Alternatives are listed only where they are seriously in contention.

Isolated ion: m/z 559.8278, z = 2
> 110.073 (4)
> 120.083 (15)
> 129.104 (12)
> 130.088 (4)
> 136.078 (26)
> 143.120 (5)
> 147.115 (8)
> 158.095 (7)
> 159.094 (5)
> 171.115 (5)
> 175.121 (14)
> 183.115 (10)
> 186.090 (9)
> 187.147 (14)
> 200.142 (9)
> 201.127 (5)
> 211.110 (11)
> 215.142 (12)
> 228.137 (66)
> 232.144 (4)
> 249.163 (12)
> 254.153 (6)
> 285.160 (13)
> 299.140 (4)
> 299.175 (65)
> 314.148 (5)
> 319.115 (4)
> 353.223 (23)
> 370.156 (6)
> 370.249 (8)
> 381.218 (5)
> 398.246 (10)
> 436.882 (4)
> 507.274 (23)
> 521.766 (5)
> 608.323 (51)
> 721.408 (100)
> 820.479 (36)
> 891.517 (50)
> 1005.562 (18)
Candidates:
* INAVLTGQFR | 99%
Modified residues: none
Theoretical neutral mass: 1117.6244 Da
Precursor mass error: +14.9 ppm
Matched intensity: 79%
Cleavages seen: 7 of 9
Precursor neutral mass: 1117.641 Da
Fragment annotation: 721.408 y6, 228.137 b2, 299.175 b3, 608.323 y5, 891.517 y8, 820.479 y7, 507.274 y4, 1005.562 y9, 120.083 imm(F), 175.121 y1, 187.147 int(LT-CO), 285.160 int(NAV), 215.142 int(LT), 211.110 b2-NH3, 398.246 b4, 200.142 a2, 186.090 int(NA), 370.249 a4, 158.095 y1-NH3, 171.115 int(AV), 143.120 int(AV-CO), 381.218 b4-NH3

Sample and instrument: Sample conditions: material: bacterial cells; medium: meat simulation medium; time: exponential growth phase. Proteins were digested with trypsin. Fragmentation by HCD; spectra measured on Q Exactive HF-X.